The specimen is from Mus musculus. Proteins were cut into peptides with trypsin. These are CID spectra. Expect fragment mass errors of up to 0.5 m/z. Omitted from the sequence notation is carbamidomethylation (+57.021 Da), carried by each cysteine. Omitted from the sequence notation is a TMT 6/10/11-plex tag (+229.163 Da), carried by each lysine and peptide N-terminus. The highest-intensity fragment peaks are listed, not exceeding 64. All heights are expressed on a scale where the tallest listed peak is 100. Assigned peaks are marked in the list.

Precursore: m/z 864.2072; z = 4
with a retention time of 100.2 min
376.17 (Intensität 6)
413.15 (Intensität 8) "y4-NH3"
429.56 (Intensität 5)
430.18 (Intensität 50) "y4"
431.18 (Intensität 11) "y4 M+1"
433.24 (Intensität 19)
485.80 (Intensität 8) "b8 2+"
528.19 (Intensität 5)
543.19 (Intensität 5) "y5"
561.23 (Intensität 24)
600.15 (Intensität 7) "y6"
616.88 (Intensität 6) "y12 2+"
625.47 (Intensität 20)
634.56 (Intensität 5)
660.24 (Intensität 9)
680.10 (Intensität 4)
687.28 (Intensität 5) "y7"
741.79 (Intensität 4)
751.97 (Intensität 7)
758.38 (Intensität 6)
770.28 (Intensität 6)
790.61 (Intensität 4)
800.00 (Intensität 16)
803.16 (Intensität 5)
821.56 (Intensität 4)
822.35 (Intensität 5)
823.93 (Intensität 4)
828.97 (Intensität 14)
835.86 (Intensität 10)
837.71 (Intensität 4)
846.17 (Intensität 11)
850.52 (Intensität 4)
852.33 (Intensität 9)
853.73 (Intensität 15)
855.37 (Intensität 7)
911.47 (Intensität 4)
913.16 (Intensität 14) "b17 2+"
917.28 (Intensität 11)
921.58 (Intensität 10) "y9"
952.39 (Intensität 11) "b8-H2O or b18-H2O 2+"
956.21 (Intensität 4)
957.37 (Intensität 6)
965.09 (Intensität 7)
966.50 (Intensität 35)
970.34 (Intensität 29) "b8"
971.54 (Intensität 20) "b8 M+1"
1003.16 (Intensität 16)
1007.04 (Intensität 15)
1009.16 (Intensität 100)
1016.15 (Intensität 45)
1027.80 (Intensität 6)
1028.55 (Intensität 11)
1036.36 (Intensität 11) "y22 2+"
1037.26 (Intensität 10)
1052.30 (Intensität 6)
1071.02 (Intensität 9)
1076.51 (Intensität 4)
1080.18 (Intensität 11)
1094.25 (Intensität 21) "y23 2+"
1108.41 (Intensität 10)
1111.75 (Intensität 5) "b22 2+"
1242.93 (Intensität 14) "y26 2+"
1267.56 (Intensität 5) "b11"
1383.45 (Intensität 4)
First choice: VSTSPVGLPSIDPSGNSPSAAAPLTSFSGIPGTR (0.90)
PTMs: only the fixed ones
Molecular formula: C148[13C]4H246N39[15N]O51
Calculated mass: 3452.7990 Da
Bonds covered: 10 of 33
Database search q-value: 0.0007
Measured neutral mass: 3452.800 Da